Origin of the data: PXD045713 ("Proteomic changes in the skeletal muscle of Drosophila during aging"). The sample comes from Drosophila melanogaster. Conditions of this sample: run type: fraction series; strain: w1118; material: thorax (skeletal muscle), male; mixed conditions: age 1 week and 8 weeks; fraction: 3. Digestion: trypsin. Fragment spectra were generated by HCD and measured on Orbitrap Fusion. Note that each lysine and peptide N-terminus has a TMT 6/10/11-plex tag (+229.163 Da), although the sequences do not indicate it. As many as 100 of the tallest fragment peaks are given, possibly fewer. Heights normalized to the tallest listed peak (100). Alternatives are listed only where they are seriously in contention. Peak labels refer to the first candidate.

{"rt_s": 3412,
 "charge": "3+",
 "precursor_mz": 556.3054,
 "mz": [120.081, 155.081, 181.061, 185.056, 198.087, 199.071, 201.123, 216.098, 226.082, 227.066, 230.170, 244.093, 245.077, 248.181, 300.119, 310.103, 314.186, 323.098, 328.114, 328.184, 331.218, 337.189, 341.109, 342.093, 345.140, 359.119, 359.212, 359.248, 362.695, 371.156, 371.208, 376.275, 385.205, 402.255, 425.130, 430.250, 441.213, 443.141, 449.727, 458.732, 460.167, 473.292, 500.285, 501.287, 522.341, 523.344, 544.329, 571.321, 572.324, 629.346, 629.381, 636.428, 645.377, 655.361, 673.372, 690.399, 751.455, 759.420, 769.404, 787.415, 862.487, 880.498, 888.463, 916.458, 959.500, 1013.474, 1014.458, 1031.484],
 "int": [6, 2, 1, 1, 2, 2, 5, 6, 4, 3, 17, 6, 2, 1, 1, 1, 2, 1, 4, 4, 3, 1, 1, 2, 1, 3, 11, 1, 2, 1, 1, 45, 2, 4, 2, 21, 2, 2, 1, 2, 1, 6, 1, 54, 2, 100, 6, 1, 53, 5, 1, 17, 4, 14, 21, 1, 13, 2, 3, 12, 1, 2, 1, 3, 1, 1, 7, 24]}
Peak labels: y1+ 376.275; y2+ 523.344; y3+ 636.428; y4+ 751.455; y5+ 880.498; b1+ 359.212; b2+ 430.250; b3+ 501.287; b4+ 572.324; b5+ 673.372; b6+ 787.415; b7+ 916.458; b8+ 1031.484; y1-NH3+ 359.248; y5-H2O+ 862.487; b5-H2O+ 655.361; b6-H2O+ 769.404; b8-H2O+ 1013.474; b8-NH3+ 1014.458; a1+ 331.218; a2+ 402.255; a3+ 473.292; a4+ 544.329; a5+ 645.377; a6+ 759.420; a7+ 888.463; internal TN-H2O 198.087; internal TN 216.098; internal NE-H2O 226.082; internal ED-H2O 227.066; internal NE 244.093; internal ED 245.077; internal NED-H2O 341.109; internal TNE 345.140; internal NED 359.119; internal TNED 460.167; Imm-F 120.081; tag ion 230.170
Candidate: EAAATNEDIFK
Estimated probability: 99%
Modifications: only the fixed ones; Molecular formula: C68[13C]8H121N15[15N]2O24; Monoisotopic mass: 1665.8979 Da; Precursor mass error: -2.1 ppm; Intensity explained: 89%; Bond coverage: 10 of 10; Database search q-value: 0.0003; Observed mass: 1665.894 Da; Residues the ladder does not order: none